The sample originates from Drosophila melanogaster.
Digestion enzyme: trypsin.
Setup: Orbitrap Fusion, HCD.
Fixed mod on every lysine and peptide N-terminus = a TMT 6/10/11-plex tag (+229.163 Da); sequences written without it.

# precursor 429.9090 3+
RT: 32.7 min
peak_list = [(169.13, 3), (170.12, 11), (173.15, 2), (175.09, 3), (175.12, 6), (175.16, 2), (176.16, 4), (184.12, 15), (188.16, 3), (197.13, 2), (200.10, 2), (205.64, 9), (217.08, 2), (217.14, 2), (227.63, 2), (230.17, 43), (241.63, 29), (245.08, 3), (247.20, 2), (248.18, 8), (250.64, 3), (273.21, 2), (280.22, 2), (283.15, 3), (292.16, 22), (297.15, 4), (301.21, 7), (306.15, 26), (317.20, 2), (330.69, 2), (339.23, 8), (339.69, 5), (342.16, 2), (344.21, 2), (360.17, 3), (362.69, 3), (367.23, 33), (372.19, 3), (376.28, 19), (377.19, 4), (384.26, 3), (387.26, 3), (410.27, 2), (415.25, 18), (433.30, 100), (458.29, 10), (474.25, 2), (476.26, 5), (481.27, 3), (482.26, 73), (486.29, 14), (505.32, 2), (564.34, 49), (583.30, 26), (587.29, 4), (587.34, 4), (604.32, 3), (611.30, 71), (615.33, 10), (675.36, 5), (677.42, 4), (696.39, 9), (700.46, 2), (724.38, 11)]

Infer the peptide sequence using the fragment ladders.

A precursor at m/z 429.9090 with charge 3+ means a neutral mass of 1286.705 Da.

y ladder, read from the C-terminal end, beginning with water plus a proton (19.018):
y1 376.28: +357.26 = K(+229.16)
y2 433.30: +57.02 = G
y3 564.34: +131.04 = M
y4 677.42: +113.08 = L/I
MH+ - last y ion: 610.29 = unidentified residues

b ladder as read from the N-terminus, with a proton (1.007) as the base:
b1 367.23: +366.22 = H with the terminal +229.16
b2 482.26: +115.03 = D
b3 611.30: +129.04 = E
b4 724.38: +113.08 = L/I
Going from the last b ion to the whole peptide (MH+ minus water): 545.32 = unidentified residues

HDELMGK matches; calculated mass 1286.706 Da. Note that the steps do not separate L from I.

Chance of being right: 0.99
Fragment ions: y1 +K (376.28), y2 +G (433.30), y3 +M (564.34), y4 +L (677.42), b1 +H (367.23), b1^2 (184.12), b2 +D (482.26), b2^2 (241.63), b3 +E (611.30), b3^2 (306.15), b4 +L (724.38), b4^2 (362.69), b3-18^2 (297.15), a1 (339.23), a3 (583.30), a4 (696.39), int(DE-28) (217.08), int(DE) (245.08), tag ion (230.17)